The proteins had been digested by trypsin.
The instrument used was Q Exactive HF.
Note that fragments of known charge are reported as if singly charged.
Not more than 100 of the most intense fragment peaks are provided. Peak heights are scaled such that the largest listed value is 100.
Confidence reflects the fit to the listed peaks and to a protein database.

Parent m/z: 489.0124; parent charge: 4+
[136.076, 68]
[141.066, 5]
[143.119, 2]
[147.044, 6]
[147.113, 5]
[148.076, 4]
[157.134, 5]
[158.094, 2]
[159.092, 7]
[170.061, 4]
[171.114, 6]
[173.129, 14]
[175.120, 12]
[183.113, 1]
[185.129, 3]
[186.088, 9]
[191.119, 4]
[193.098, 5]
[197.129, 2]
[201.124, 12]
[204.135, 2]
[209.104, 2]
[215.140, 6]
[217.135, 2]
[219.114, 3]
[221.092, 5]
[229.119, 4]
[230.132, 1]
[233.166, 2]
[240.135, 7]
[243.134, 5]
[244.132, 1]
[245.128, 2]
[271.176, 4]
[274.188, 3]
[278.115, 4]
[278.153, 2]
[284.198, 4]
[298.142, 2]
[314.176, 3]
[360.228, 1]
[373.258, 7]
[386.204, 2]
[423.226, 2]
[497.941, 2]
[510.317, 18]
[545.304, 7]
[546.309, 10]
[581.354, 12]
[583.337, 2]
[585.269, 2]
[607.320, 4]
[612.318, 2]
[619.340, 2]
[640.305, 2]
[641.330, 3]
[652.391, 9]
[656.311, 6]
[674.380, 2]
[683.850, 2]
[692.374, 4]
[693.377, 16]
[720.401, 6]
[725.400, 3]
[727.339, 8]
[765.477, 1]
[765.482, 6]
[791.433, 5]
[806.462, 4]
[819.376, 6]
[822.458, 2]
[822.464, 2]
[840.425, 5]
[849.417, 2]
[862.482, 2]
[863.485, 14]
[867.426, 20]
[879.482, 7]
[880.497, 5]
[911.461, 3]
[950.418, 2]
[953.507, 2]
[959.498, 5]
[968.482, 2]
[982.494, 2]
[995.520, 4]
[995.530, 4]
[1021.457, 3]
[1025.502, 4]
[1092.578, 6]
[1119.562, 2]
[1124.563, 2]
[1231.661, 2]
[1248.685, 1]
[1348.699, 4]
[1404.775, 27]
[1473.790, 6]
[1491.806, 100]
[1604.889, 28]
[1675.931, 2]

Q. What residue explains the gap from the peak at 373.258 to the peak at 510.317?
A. Peak-to-peak difference 137.059; matches histidine (H), residue mass 137.059.

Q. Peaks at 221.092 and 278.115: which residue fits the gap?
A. gap=57.023; residue=glycine (G); residue mass=57.021

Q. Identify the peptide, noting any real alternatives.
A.
1) YGGALSGVRPDDLAAHVVR (near certain)

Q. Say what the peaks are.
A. y1 = 175.120, y2 = 274.188, y3 = 373.258, y4 = 510.317, y5 = 581.354, y6 = 652.391, y7 = 765.477, y8 = 880.497, y9 = 995.530, y10 = 1092.578, y11 = 1248.685, y12++ = 674.380, y13 = 1404.775, y14 = 1491.806, y14+++ = 497.941, y15 = 1604.889, y16 = 1675.931, b2 = 221.092, b3 = 278.115, b17++ = 840.425, y1-NH3 = 158.094, y11-NH3 = 1231.661, y14-H2O = 1473.790, a2 = 193.098, internal-AL-CO = 157.134, internal-LS-CO = 173.129, internal-LS-H2O = 183.113, internal-AL = 185.129, internal-GGA = 186.088, internal-LS = 201.124, internal-AH = 209.104, internal-DL = 229.119, internal-SGV = 244.132, immonium Y = 136.076

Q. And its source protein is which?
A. Probable acetyl-CoA acetyltransferase (paaJ2, A0ABY3YW05), residues 28 to 46; number of other genes with the same peptide: 1.